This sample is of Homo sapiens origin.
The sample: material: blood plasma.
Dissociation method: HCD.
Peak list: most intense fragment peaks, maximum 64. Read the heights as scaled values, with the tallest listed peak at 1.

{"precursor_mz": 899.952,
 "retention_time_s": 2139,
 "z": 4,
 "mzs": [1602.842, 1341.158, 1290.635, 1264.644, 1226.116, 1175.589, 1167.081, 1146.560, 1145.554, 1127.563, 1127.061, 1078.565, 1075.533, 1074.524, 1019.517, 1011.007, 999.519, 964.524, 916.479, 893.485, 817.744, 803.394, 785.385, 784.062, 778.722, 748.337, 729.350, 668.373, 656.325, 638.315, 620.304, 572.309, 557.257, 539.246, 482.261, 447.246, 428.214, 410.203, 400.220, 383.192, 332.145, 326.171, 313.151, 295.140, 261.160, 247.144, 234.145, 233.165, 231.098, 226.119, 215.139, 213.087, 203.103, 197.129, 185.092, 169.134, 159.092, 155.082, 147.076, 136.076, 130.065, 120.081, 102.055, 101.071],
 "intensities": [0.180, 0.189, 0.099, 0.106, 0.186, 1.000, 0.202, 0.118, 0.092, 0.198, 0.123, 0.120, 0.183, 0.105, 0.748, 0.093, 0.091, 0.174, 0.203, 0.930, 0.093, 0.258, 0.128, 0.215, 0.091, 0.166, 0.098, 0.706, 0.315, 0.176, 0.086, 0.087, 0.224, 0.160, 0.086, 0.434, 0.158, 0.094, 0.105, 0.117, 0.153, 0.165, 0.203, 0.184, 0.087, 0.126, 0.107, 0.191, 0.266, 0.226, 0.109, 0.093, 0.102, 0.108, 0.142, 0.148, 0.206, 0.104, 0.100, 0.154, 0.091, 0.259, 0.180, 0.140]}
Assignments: y21^2+ = 1175.589 | y8 = 893.485 | y18^2+ = 1019.517 | y6 = 668.373 | y8^2+ = 447.246 | b7 = 656.325 | internal TE = 231.098 | F immonium = 120.081 | b8 = 803.394 | internal QP = 226.119 | b6 = 557.257 | y21^3+ = 784.062 | W immonium = 159.092 | b9 = 916.479 | internal PSQ = 313.151 | b22^2+ = 1167.081 | y20^2+ M+1 = 1127.563 | internal FI-CO = 233.165 | y24^2+ = 1341.158 | y22^2+ = 1226.116 | internal PSQ-H2O = 295.140 | y14 = 1602.842 | E immonium = 102.055 | b7-H2O = 638.315 | y9 = 964.524 | internal PVE = 326.171 | b6-H2O = 539.246 | b5 = 428.214 | internal TET = 332.145 | internal PV-CO = 169.134 | internal PS = 185.092 | Q immonium = 101.071 | b8-H2O = 785.385 | internal VF = 247.144 | y20^2+ = 1127.061 | y10 = 1078.565 | b11 = 1146.560 | internal GPVE = 383.192 | internal IT = 215.139 | internal PV = 197.129 | y2 = 234.145 | y11 = 1264.644 | a5 = 400.220 | internal GP = 155.082 | internal TE-CO = 203.103 | a2 = 147.076 | y23^2+ = 1290.635 | b5-H2O = 410.203 | internal TE-H2O = 213.087 | y22^3+ = 817.744 | y18-NH3^2+ = 1011.007 | b10-H2O = 999.519 | internal FI = 261.160 | internal PVEVF = 572.309
ID: SSGPVEVFITETPSQPNSHPIQWNAPQPSHISK
Confidence: 99%
PTMs: none | Bond coverage: 17 of 32 | From protein: Fibronectin (FN1, P02751) | Taxon: Homo sapiens | Observed mass: 3595.779 Da | Order not shown by the fragments: S1-V5, S14-Q15, P16-H19, P20-Q22, P26-Q27, P28-I31, S32-K33